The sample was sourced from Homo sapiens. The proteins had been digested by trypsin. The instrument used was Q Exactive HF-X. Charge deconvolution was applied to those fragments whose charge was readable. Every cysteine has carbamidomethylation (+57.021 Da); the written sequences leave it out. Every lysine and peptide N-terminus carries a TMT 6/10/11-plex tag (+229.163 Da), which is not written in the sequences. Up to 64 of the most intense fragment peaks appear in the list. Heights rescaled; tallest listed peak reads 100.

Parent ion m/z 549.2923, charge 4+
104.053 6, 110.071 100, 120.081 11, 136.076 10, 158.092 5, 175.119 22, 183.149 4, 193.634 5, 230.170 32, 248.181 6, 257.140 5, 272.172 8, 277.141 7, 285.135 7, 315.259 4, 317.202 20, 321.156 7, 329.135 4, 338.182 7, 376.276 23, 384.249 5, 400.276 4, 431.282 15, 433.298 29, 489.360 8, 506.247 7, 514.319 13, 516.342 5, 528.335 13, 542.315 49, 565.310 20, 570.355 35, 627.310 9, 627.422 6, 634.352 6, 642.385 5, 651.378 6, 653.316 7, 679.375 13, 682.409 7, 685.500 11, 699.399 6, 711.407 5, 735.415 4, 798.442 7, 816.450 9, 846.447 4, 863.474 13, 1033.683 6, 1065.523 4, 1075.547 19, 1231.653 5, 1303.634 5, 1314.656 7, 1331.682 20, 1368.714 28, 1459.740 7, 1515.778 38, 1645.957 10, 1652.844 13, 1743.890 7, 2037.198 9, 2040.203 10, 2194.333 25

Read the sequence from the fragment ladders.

For precursor m/z 549.2923 and charge 4+: neutral mass 2193.140 Da.

y series, read from the C-terminus, beginning at water plus a proton (19.018):
y1 175.119: +156.101 = R
y2 338.182: +163.063 = Y
y4 565.310: +227.128 = tentatively A + R, or L/I + N, or Q + V, order unknown
y6 735.415: +170.105 = tentatively A + V, or G + L/I, order unknown
y7 863.474: +128.059 = Q
y9 1075.547: +212.073 = tentatively D + P, order unknown
y10 1231.653: +156.106 = R
y11 1368.714: +137.061 = H
y12 1515.778: +147.064 = F
y13 1652.844: +137.066 = H
Interval from the last y ion to the full peptide (MH+): 541.30 = residues left unassigned

b fragments, read from the N-terminus, starting with one proton (1.007):
b1 317.202: +316.195 = S with the terminal +229.16
b3 542.315: +225.113 = tentatively P + Q, order unknown
b4 679.375: +137.060 = H
b(n) 1331.682: +652.307 = residues left unassigned
b(n) 1459.740: +128.058 = Q
b(n) 1743.890: +284.150 = tentatively Q + R, order unknown
Delta (MH+ - H2O - last b): 432.25 = residues left unassigned

Between the cleavages of b 1743.890 and y 565.310, by the precursor mass: 114.05 = N
Between the cleavages of b 1743.890 and y 338.182, by the precursor mass: 113.08 = L/I

Sequence with mass gaps: S{225.113}HFHR{212.073}Q{170.105}NLYR. Leu and Ile weigh the same, so both are written L.

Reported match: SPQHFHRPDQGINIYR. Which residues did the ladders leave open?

225.113: PQ, 225.111 by calculation
212.073: PD, 212.080 by calculation
170.105: GI, 170.106 by calculation
Whole peptide: calculated 2193.139 Da, measured 2193.140.

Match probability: 0.99
Fragment matches: {"y1+": 175.119, "y2+": 338.182, "y4+": 565.310, "y6+": 735.415, "y7+": 863.474, "y9+": 1075.547, "y10+": 1231.653, "y11+": 1368.714, "y12+": 1515.778, "y13+": 1652.844, "b1+": 317.202, "b3+": 542.315, "b4+": 679.375, "b9+": 1331.682, "b10+": 1459.740, "b13+": 1743.890, "y1-NH3+": 158.092, "y2-NH3+": 321.156, "y7-NH3+": 846.447, "b9-NH3+": 1314.656, "a3+": 514.319, "a4+": 651.378, "internal-HF-CO": 257.140, "internal-HF": 285.135, "internal-HRPD": 506.247, "immonium H": 110.071, "immonium F": 120.081, "immonium Y": 136.076, "intact tag": 230.170}